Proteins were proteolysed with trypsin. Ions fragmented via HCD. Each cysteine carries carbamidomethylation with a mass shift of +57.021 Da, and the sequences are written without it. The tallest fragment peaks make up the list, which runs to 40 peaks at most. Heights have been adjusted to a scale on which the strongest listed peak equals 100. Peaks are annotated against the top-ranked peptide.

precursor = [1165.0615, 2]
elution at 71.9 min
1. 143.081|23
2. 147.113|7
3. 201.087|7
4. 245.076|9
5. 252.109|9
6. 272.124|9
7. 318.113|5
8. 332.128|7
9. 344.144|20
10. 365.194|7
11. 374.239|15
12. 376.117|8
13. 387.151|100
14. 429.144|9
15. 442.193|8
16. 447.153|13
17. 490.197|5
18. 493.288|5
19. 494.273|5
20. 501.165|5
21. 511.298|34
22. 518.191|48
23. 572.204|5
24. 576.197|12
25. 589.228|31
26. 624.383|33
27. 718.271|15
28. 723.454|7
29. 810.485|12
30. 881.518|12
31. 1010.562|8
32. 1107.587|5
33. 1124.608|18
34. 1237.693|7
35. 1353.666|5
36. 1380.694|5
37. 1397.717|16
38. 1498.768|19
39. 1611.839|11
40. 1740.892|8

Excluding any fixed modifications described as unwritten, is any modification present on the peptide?
Yes, record carbamylation on the N-terminus.

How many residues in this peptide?
Length: 20 residues.

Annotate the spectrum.
147.113: y1 +K | 374.239: y3 +NL | 511.298: y4 +H | 624.383: y5 +L | 723.454: y6 +V | 810.485: y7 +S | 881.518: y8 +A | 1010.562: y9 +E | 1124.608: y10 +N | 1237.693: y11 +L | 1397.717: y12 +C | 1498.768: y13 +T | 1611.839: y14 +L | 1740.892: y15 +E | 143.081: b1 +[Carbamyl]-V | 272.124: b2 +E | 387.151: b3 +D | 518.191: b4 +M | 589.228: b5 +A | 718.271: b6 +E | 493.288: y4-H2O | 494.273: y4-NH3 | 1107.587: y10-NH3 | 1380.694: y12-NH3 | 490.197: a4 | 201.087: internal AE | 245.076: internal ED | 252.109: internal HN | 318.113: internal DMA | 332.128: internal MAE | 365.194: internal LHN | 376.117: internal EDM | 447.153: internal EDMA

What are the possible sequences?
[Carbamyl]-VEDMAELTCLNEASVLHNLK 99%

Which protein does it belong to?
Myosin-10 (MYH10, P35580), residues 87 to 106; number of other genes with the same peptide: 1.

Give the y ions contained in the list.
y1, y3, y4, y5, y6, y7, y8, y9, y10, y11, y12, y13, y14 and y15.

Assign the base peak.
At m/z 387.151: b3, corresponding to the first 3 residues (VED), charge 1+.